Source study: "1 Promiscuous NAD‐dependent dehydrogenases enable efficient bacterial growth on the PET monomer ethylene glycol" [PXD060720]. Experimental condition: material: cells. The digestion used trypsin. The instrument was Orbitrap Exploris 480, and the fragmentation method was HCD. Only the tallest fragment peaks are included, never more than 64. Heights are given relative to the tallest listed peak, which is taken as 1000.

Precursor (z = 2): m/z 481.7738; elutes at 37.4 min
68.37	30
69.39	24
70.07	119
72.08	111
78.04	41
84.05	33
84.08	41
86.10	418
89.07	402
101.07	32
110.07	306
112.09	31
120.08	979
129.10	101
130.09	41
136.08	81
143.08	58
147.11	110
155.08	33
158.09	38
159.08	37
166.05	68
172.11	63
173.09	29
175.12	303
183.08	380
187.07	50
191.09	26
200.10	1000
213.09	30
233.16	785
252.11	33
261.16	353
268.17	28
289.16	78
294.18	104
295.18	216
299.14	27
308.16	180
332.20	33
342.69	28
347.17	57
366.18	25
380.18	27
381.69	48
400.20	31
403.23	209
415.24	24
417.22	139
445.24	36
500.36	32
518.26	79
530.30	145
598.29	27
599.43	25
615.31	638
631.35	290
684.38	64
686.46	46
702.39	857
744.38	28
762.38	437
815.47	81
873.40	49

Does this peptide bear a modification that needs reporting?
No, nothing to report.

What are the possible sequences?
FLATLQGGR
Confidence in the match: near certain
Runners-up: none found

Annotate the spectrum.
imm(F) at 120.08 | y7 at 702.39 | a2 at 233.16 | imm(L/I) at 86.10 | b2 at 261.16 | y1 at 175.12 | y6 at 631.35 | y5 at 530.30 | y4 at 417.22 | y8 at 815.47 | y3 at 289.16 | y7-H2O at 684.38 | y1-NH3 at 158.09 | int(AT-H2O) at 155.08 | imm(Q-NH3) at 84.05 | b3 at 332.20 | imm(Q) at 101.07 | imm(R-NH3) at 112.09 | y4-NH3 at 400.20 | int(AT) at 173.09 | y7-H2O 2+ at 342.69 | b4-H2O at 415.24

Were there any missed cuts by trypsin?
None present.

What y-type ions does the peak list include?
y1, y3, y4, y5, y6, y7 and y8.